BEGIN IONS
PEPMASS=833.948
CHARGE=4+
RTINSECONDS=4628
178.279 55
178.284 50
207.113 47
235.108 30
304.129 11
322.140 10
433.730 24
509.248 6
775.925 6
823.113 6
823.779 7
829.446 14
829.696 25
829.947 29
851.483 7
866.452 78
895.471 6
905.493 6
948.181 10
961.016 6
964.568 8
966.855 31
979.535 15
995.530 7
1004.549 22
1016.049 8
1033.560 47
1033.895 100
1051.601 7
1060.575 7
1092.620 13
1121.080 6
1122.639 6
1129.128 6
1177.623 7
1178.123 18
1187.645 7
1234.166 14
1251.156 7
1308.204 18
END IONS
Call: AYSLGQVIEDVKPFIHQESVIIPFLNGYR
Estimated probability: 0.90
Modified residues: none
Formula: C156H238N38O43
Theoretical neutral mass: 3331.7605 Da
Cleavages seen: 9 of 28
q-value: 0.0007
Taxon: Bacillus subtilis
Residues whose order the peaks leave open: A1-Y2, G5-I8, E9-D10, V11-V20, P23-L25, N26-R29
Peaks accounted for: 207.11 a(2) | 235.11 b(2) | 304.13 b(3)-H2O | 322.14 b(3) | 433.73 y(7)^2 | 509.25 y(4) | 823.11 b(22)^3 | 829.45 precursor-H2O^4 | 829.70 precursor-NH3^4 | 829.95 precursor-NH3^4 M+1 | 866.45 y(7) | 966.86 y(25)^3 | 979.54 y(8) | 1004.55 y(26)^3 | 1033.56 y(27)^3 | 1033.90 y(27)^3 M+1 | 1092.62 y(9) | 1121.08 b(20)^2 | 1129.13 y(19)^2 | 1177.62 b(21)^2 | 1178.12 y(20)-NH3^2 | 1234.17 b(22)^2 | 1251.16 y(21)^2

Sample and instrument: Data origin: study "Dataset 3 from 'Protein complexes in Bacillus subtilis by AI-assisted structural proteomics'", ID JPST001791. In terms of species, the sample is from Bacillus subtilis subsp. subtilis str. 168. Cells crosslinked in suspension with DSSO, lysed; soluble proteome fractionated by protein SEC into pools; tryptic digestion; crosslinked peptides enriched by SCX and separated by peptide SEC; Orbitrap Fusion Lumos or Q Exactive HF LC-MS/MS. Recorded for this sample: strain: 168; material: cells, soluble proteome; treatment: in-cell crosslinking with DSSO; extract: crosslinked peptides enriched by cation exchange and size exclusion chromatography. Cleaved with trypsin. Instrument used: Orbitrap Fusion Lumos.